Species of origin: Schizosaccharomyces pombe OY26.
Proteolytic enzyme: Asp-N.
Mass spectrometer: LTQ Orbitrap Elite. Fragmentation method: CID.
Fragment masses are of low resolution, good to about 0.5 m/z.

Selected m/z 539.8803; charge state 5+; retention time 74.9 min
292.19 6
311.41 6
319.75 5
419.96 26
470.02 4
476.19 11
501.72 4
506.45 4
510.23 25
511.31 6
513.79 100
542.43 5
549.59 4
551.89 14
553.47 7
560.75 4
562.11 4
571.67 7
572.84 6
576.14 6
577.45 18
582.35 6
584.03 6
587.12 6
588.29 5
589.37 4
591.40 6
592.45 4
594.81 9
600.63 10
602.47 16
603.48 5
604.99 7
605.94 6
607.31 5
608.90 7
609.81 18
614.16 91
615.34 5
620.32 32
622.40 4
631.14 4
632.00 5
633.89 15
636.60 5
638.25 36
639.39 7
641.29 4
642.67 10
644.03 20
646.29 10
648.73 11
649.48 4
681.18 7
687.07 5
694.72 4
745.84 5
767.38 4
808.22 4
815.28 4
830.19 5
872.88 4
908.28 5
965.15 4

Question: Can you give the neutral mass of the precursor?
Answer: The expression (m/z − 1.00728) × 5 evaluates to 2694.365 Da.

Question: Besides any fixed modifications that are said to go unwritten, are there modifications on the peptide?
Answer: No reportable modification.

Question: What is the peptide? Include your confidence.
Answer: DKGRLSKEEIDRMVAEAEKYKAE
Confidence: near certain, 99%
Could also be: none close

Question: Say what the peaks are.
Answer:
- 419.96: y7 2+
- 510.23: y4
- 511.31: y4 iso1
- 551.89: y14 3+
- 594.81: y15 3+
- 620.32: b16 3+ or y5-H2O
- 638.25: y5
- 644.03: b17 3+

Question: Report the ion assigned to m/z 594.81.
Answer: The peak at m/z 594.81 is assigned to y15 3+, which represents the last 15 residues (EIDRMVAEAEKYKAE), charge 3+.

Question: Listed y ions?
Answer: y4, y5, y7, y14 and y15.